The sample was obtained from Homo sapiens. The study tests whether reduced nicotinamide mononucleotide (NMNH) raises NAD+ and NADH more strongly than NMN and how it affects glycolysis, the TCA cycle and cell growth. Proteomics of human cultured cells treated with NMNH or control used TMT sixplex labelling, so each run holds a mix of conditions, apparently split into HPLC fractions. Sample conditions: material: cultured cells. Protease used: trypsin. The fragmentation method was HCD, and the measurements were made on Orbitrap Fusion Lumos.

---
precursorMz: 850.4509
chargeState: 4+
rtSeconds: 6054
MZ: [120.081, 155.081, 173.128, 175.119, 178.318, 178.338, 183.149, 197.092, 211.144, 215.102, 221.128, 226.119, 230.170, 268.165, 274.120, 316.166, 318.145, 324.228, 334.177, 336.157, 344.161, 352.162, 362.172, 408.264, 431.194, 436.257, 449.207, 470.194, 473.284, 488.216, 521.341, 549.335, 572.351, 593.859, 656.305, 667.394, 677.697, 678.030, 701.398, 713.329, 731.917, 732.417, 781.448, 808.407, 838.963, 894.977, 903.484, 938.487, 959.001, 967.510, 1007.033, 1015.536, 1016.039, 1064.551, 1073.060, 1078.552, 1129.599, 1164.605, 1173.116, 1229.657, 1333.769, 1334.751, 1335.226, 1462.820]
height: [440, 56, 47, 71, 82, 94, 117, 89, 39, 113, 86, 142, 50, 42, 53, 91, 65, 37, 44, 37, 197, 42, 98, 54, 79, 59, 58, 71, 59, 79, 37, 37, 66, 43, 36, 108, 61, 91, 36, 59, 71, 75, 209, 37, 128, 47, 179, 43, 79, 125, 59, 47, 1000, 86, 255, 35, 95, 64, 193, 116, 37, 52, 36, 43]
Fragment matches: 175.12 (y1 +R) | 473.28 (y4 +AQV) | 572.35 (y5 +V) | 701.40 (y6 +E) | 593.86 (y8++ +QK[TMT6plex]) | 1333.77 (y9 +F) | 667.39 (y9++) | 1462.82 (y10 +E) | 731.92 (y10++) | 781.45 (y11++ +V) | 838.96 (y12++ +D) | 903.48 (y13++ +E) | 967.51 (y14++ +Q) | 1016.04 (y15++ +P) | 677.70 (y15+++) | 1073.06 (y16++ +N) | 1129.60 (y17++ +L) | 1173.12 (y18++ +S) | 1229.66 (y19++ +L) | 215.10 (b2 +[Acetyl]-AT) | 362.17 (b3 +F) | 449.21 (b4 +S) | 894.98 (y13-NH3++) | 959.00 (y14-NH3++) | 1007.03 (y15-H2O++) | 1064.55 (y16-NH3++) | 1164.61 (y18-NH3++) | 197.09 (b2-H2O) | 344.16 (b3-H2O) | 431.19 (b4-H2O) | 488.22 (b5-H2O) | 656.31 (b7-H2O) | 713.33 (b8-H2O) | 334.18 (a3) | 155.08 (int. GP) | 183.15 (int. PI-CO) | 211.14 (int. PI) | 226.12 (int. PQ) | 268.17 (int. GPI) | 318.15 (int. TFS-H2O) | 324.23 (int. PIL) | 336.16 (int. TFS) | 436.26 (int. PAGPI) | 120.08 (immonium F) | 230.17 (intact tag) | 678.03 (y15+++ isotope) | 732.42 (y10++ isotope)
Leading candidate: [Acetyl]-ATFSGPAGPILSLNPQEDVEFQK[TMT6plex]EVAQVR 99%
Elemental formula: C149[13C]4H241N38[15N]O48
Monoisotopic mass: 3397.7721 Da
Mass error: +0.7 ppm
Bonds covered: 19 of 28
Protein: MKI67 FHA domain-interacting nucleolar phosphoprotein (NIFK, Q9BYG3)
Location: 2-30
Species: Homo sapiens